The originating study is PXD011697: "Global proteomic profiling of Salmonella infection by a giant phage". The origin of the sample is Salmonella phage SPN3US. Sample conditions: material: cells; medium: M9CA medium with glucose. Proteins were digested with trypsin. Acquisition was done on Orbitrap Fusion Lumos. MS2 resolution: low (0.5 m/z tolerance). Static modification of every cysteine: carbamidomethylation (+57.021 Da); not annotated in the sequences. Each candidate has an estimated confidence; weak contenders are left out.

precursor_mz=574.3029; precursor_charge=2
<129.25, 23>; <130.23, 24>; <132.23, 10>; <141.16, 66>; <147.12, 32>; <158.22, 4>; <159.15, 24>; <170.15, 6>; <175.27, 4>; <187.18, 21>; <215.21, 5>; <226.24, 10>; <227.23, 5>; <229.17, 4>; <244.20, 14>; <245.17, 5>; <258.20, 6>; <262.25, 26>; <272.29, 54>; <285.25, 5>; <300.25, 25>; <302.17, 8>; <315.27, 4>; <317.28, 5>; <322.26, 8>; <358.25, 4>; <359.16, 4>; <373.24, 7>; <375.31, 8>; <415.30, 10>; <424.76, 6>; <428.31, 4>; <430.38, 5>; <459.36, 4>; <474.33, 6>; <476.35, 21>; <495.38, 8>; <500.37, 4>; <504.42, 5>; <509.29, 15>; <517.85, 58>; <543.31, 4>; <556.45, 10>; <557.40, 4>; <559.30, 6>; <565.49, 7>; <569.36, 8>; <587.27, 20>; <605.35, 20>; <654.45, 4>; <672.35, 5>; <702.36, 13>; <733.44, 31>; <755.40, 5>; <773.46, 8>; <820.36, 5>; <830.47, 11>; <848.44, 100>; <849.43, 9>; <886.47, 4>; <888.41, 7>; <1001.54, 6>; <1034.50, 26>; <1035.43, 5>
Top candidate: LWDKETLDK (confident)
Formula: C52H82N12O17
Precursor error: -0.7 ppm
Matched intensity: 62%
Ions assigned: 147.12 y1; 159.15 W immonium; 244.20 y2-H2O; 262.25 y2; 272.29 a2; 300.25 b2; 375.31 y3; 415.30 b3; 424.76 y7++; 459.36 y4-NH3; 476.35 y4; 517.85 y8++; 543.31 b4; 565.49 p-H2O++; 587.27 y5-H2O; 605.35 y5; 654.45 b5-H2O; 672.35 b5; 733.44 y6; 755.40 b6-H2O; 773.46 b6; 830.47 y7-H2O; 848.44 y7; 849.43 y7 M+1; 886.47 b7; 1001.54 b8; 1034.50 y8; 1035.43 y8 M+1